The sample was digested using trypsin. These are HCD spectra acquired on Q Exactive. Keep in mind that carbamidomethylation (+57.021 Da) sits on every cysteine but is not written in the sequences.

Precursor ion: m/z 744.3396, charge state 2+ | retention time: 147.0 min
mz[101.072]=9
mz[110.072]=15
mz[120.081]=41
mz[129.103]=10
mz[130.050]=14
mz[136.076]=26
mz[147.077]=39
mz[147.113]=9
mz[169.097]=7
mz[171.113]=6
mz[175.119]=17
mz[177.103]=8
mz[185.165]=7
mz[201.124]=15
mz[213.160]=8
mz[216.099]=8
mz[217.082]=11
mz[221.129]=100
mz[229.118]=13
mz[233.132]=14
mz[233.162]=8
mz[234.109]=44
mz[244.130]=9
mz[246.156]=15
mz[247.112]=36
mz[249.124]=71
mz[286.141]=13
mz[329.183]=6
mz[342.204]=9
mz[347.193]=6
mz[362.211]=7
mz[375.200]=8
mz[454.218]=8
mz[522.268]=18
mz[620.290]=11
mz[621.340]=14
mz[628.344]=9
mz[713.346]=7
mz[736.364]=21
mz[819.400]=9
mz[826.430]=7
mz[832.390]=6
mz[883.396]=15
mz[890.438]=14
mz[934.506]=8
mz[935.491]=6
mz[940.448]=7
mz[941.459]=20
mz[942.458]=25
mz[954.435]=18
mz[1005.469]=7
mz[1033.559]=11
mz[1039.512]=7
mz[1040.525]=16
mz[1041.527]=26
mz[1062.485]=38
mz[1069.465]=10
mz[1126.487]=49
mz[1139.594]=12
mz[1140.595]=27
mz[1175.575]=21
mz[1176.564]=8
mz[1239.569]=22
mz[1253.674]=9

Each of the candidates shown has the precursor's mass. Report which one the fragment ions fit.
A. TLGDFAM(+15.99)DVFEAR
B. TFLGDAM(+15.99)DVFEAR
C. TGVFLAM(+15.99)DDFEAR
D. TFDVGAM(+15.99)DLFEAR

Answer: B

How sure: 0.90
Peak annotations: imm(F) (120.081) | y1 (175.119) | a2 (221.129) | y2 (246.156) | b2 (249.124) | internal LGD (286.141) | b3 (362.211) | y3 (375.200) | y4 (522.268) | y11^2 (620.290) | y5 (621.340) | y6 (736.364) | y7-64 (819.400) | y7 (883.396) | y8-64 (890.438) | y8 (954.435) | y9-64 (1005.469) | y10-64 (1062.485) | y9 (1069.465) | y10 (1126.487) | y11-64 (1175.575) | y11 (1239.569)